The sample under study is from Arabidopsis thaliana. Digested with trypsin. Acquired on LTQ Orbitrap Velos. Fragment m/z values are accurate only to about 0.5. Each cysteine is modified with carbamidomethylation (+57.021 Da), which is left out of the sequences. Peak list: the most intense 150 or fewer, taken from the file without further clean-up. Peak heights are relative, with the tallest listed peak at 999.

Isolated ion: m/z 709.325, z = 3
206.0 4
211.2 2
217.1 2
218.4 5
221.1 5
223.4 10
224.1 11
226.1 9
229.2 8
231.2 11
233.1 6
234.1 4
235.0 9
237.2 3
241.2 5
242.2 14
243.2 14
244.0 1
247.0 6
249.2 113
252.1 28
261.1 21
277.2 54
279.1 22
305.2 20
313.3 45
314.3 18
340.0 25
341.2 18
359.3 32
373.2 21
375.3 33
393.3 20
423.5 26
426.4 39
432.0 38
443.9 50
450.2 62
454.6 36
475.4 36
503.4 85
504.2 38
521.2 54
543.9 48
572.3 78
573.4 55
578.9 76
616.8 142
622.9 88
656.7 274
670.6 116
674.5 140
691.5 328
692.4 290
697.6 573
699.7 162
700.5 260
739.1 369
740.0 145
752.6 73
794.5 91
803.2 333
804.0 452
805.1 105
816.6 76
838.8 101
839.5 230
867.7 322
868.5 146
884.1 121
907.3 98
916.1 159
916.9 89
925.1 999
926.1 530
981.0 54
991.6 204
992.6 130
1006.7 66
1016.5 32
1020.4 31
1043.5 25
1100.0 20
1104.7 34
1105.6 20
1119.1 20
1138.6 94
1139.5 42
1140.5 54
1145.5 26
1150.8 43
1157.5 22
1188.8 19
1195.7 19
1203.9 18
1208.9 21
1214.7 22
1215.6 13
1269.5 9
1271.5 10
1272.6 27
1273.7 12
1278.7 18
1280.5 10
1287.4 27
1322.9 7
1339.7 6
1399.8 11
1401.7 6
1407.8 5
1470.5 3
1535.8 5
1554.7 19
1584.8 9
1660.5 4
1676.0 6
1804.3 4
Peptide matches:
  [Formyl]-SYNGAEYNDVVGKEPNWR | outside chance
  S[Formyl]YNGAEYNDVVGKEPNWR | outside chance
Positional isomers that this scan does not fully resolve.
Neutral mass: 2124.953 Da
Fragment matches under the best match: y4 = 572.3 | y7^2+ = 443.9 | y12^2+ = 739.1 | y13^2+ = 803.2 | y14^2+ = 838.8 | y15^2+ = 867.7 | y16^3+ = 616.8 | b2 = 279.1 | b3 = 393.3 | b4 = 450.2 | b5 = 521.2 | y13-H2O^2+ = 794.5 | b5-H2O = 503.4